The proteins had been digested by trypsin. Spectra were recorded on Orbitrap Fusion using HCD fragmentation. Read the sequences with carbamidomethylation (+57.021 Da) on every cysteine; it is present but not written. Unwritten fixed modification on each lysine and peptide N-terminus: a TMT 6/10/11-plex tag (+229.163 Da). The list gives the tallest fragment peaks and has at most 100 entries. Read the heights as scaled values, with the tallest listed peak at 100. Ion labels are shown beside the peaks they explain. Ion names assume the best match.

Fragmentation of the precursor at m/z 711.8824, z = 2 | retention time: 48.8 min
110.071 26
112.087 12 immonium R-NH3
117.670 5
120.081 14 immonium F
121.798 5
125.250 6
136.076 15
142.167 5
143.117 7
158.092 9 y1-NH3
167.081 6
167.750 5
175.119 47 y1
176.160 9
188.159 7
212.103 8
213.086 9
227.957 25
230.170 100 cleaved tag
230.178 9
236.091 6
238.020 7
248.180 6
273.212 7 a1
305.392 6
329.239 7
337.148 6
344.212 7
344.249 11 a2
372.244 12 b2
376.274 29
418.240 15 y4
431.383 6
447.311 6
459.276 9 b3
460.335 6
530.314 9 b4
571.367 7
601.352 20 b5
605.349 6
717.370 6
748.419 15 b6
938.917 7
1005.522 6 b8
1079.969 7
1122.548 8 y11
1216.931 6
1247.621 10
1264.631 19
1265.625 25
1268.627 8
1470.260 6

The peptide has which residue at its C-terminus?
Arginine, symbol R.

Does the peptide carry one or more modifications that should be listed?
No.

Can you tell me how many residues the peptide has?
Residue count: 12.

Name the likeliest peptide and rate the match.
{"AASAAFQESVGR": "99%"}

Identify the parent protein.
Tubulin-specific chaperone D (Tbcd, Q9VQ78), residues 503 to 514.

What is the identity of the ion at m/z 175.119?
At m/z 175.119 the ion is y1, which denotes the last residue (R), charge 1+.